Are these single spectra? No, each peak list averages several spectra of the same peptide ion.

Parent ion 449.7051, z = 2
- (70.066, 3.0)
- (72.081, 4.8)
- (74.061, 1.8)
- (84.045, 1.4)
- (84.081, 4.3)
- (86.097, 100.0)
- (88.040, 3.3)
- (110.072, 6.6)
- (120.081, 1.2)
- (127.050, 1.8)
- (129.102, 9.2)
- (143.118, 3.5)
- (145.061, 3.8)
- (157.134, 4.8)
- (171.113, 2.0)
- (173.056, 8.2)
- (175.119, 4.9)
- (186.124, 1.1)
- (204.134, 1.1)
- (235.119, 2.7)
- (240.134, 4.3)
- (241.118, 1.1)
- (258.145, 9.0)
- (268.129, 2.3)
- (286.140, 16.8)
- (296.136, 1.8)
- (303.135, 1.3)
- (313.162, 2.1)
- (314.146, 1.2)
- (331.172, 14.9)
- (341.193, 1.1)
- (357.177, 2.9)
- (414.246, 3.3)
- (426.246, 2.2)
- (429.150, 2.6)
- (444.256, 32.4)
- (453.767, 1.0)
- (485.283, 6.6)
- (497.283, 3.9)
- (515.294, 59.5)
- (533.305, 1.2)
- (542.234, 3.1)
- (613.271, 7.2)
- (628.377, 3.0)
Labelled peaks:
* 175.12 = y1
* 429.15 = y3
* 542.23 = y4
* 613.27 = y5
* 173.06 = b2
* 286.14 = b3
* 357.18 = b4
* 331.17 = y3-H3PO4
* 444.26 = y4-H3PO4
* 515.29 = y5-H3PO4
* 628.38 = y6-H3PO4
* 268.13 = b3-H2O
* 88.04 = a1
* 145.06 = a2
* 258.15 = a3
* 143.12 = int GL-CO
* 171.11 = int GL
* 86.10 = imm. L/I
Peptide call: DGLALSS(ph)R
Probability correct: 50%
Alternatives: DGLALS(ph)SR - 50%
The peaks do not settle the modification site.
Protein match: Pantothenate synthetase (panC, P31663)
Protein positions: 182-189

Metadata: Biological source: Escherichia coli. Precursor fragmentation: HCD.